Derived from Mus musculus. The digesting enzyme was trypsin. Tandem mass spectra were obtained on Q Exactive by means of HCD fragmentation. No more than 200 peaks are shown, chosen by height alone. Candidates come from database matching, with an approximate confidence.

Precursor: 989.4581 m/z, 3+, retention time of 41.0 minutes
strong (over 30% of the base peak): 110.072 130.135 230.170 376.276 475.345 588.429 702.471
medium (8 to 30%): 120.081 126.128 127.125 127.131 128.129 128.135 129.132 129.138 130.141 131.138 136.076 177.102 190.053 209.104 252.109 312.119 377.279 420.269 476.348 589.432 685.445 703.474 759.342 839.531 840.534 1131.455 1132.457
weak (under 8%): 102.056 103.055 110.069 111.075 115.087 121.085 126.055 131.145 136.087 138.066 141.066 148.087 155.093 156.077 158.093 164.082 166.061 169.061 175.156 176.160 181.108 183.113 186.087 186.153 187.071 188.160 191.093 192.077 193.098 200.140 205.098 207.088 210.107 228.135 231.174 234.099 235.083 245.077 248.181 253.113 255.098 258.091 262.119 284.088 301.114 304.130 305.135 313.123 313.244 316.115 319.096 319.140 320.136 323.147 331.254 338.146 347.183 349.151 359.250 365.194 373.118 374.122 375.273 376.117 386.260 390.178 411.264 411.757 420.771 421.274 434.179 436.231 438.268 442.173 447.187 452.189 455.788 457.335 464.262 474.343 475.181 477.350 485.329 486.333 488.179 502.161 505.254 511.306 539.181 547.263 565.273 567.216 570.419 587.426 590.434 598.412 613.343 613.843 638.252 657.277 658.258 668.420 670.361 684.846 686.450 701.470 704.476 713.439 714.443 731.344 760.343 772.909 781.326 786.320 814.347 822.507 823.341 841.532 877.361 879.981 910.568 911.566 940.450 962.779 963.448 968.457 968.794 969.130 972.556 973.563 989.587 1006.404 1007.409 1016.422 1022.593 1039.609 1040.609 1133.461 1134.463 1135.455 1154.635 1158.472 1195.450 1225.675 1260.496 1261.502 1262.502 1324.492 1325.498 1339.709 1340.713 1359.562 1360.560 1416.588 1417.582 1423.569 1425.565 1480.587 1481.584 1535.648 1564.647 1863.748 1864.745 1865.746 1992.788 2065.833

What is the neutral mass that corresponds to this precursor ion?
Multiplying (m/z − 1.00728) by 3 gives a neutral mass of 2965.352 Da.

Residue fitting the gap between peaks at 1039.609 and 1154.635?
That is a gap of 115.026, so it matches aspartate (D) (residue mass 115.027).

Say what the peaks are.
376.276 is y1+ | 475.345 is y2+ | 588.429 is y3+ | 702.471 is y4+ | 839.531 is y5+ | 420.269 is y5++ | 910.568 is y6+ | 455.788 is y6++ | 1039.609 is y7+ | 1154.635 is y8+ | 1225.675 is y9+ | 613.343 is y9++ | 1339.709 is y10+ | 670.361 is y10++ | 190.053 is b1+ | 319.096 is b2+ | 376.117 is b3+ | 539.181 is b4+ | 823.341 is b6+ | 1195.450 is b9+ | 1324.492 is b10+ | 1423.569 is b11+ | 1480.587 is b12+ | 359.250 is y1-NH3+ | 457.335 is y2-H2O+ | 570.419 is y3-H2O+ | 685.445 is y4-NH3+ | 822.507 is y5-NH3+ | 411.757 is y5-NH3++ | 1022.593 is y7-NH3+ | 511.306 is y7-H2O++ | 255.098 is b2-CH4SO+ | 312.119 is b3-CH4SO+ | 475.181 is b4-CH4SO+ | 759.342 is b6-CH4SO+ | 452.189 is b7-NH3++ | 1016.422 is b8-CH4SO+ | 1131.455 is b9-CH4SO+ | 1260.496 is b10-CH4SO+ | 1359.562 is b11-CH4SO+ | 1416.588 is b12-CH4SO+ | 158.093 is internal-NA-CO | 169.061 is internal-EG-H2O | 177.102 is internal-GF-CO | 181.108 is internal-AH-CO | 186.087 is internal-NA | 187.071 is internal-EG | 200.140 is internal-NI-CO | 205.098 is internal-GF | 209.104 is internal-AH | 228.135 is internal-NI | 245.077 is internal-DE | 252.109 is internal-HN | 258.091 is internal-PC[Carbamidomethyl] | 262.119 is internal-FN | 301.114 is internal-NAD | 316.115 is internal-ADE | 319.140 is internal-GFN | 320.136 is internal-EAH-H2O | 323.147 is internal-AHN | 338.146 is internal-EAH | 349.151 is internal-GYQ | 365.194 is internal-HNI | 373.118 is internal-PC[Carbamidomethyl]D | 390.178 is internal-GFNA | 436.231 is internal-AHNI | 464.262 is internal-HNIV | 502.161 is internal-PC[Carbamidomethyl]DE | 505.254 is internal-GYQR | 102.056 is Imm-E | 110.072 is Imm-H | 120.081 is Imm-F | 136.076 is Imm-Y | 230.170 is tag ion | 126.128 is reporter | 127.125 is reporter | 127.131 is reporter | 128.129 is reporter | 128.135 is reporter | 129.132 is reporter | 129.138 is reporter | 130.135 is reporter | 130.141 is reporter | 131.138 is reporter | 131.145 is reporter | 111.075 is Imm-H 13C | 121.085 is Imm-F 13C | 210.107 is internal-AH 13C | 231.174 is tag ion 13C | 253.113 is internal-HN 13C | 313.123 is b3-CH4SO+ 13C | 374.122 is internal-PC[Carbamidomethyl]D 13C | 377.279 is y1+ 13C | 420.771 is y5++ 13C | 421.274 is y5++ 13C2 | 476.348 is y2+ 13C | 477.350 is y2+ 13C2 | 589.432 is y3+ 13C | 590.434 is y3+ 13C2 | 613.843 is y9++ 13C | 686.450 is y4-NH3+ 13C | 703.474 is y4+ 13C | 704.476 is y4+ 13C2 | 760.343 is b6-CH4SO+ 13C | 840.534 is y5+ 13C | 841.532 is y5+ 13C2 | 911.566 is y6+ 13C | 1132.457 is b9-CH4SO+ 13C | 1133.461 is b9-CH4SO+ 13C2 | 1134.463 is b9-CH4SO+ 13C3 | 1261.502 is b10-CH4SO+ 13C | 1262.502 is b10-CH4SO+ 13C2 | 1325.498 is b10+ 13C | 1340.713 is y10+ 13C | 1360.560 is b11-CH4SO+ 13C | 1417.582 is b12-CH4SO+ 13C | 1481.584 is b12+ 13C

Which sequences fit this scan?
1) [Acetyl]-M[Oxidation]EGYQRPC[Carbamidomethyl]DEVGFNADEAHNIVK[TMT6plex], 0.99

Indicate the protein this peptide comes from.
Dynein light chain Tctex-type 3 (Dynlt3, P56387), residues 1 to 23.

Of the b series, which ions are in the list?
b1, b2, b3, b4, b6, b9, b10, b11 and b12.